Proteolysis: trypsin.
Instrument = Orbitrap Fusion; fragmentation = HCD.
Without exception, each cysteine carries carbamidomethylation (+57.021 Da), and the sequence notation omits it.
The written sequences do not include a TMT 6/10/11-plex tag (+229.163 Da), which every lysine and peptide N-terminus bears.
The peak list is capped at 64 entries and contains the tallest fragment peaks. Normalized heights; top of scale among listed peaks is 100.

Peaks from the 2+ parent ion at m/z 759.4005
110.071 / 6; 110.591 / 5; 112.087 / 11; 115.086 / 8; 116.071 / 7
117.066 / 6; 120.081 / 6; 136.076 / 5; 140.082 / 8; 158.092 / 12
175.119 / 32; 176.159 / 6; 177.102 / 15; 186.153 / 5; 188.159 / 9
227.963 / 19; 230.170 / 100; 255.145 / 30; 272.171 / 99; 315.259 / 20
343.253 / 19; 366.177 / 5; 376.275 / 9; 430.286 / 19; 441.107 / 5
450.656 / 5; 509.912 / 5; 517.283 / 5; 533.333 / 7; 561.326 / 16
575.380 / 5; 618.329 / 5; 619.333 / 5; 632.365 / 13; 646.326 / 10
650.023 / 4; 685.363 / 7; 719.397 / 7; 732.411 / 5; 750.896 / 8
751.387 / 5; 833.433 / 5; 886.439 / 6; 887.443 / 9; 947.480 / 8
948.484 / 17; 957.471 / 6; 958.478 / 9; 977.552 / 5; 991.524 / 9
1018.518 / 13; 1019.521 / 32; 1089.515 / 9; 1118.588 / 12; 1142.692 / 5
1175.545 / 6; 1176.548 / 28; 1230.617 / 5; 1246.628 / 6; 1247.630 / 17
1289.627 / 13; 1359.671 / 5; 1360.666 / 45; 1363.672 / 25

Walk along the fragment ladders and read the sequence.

Precursor m/z 759.4005, charge 2+, neutral mass 1516.786 Da.

Stepping through the y ions from the C-terminus, beginning from water plus a proton (19.018):
y1 175.119: +156.101 = R
y2 272.171: +97.052 = P
y(n) 685.363: +413.192 = an unassigned stretch
y(n) 886.439: +201.076 = perhaps N + S (order unknown)
y(n) 957.471: +71.032 = A
y(n) 1175.545: +218.074 = perhaps A + M(+15.99), or M + S (order unknown)
Last y ion to MH+: 342.25 = L/I with the terminal +229.16

b ions in order from the N-terminus, measured from a proton (1.007):
b1 343.253: +342.246 = L/I with the terminal +229.16
b2 430.286: +87.033 = S
b3 561.326: +131.040 = M
b4 632.365: +71.039 = A
b5 719.397: +87.032 = S
b6 833.433: +114.036 = N
b(n) 947.480: +114.047 = a mass that would fit N, or G + G
b(n) 1018.518: +71.038 = A
b(n) 1246.628: +228.110 = perhaps D + L/I, or E + V, or M + P (order unknown)
Last b -> MH+ - H2O (whole peptide): 253.16 = perhaps P + R (order unknown)

Together the steps give LSMASN[114.047 Da]A[228.110 Da]PR, with each open stretch written as its mass. L stands for leucine or isoleucine, which have the same mass.

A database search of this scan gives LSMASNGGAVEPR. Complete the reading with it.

The gap of 114.047 is GG, calculated 114.043.
The gap of 228.110 is VE, calculated 228.111.
The whole peptide comes to 1516.787 Da, against 1516.786 measured.

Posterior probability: 99%
Identified fragments:
112.087: immonium R-17
158.092: y1-17
175.119: y1
230.170: whole tag
255.145: y2-17
272.171: y2
315.259: a1
343.253: b1
430.286: b2
533.333: a3
561.326: b3
632.365: b4
685.363: y7
719.397: b5
833.433: b6
886.439: y9
947.480: b8
957.471: y10
1018.518: b9
1175.545: y12
1246.628: b11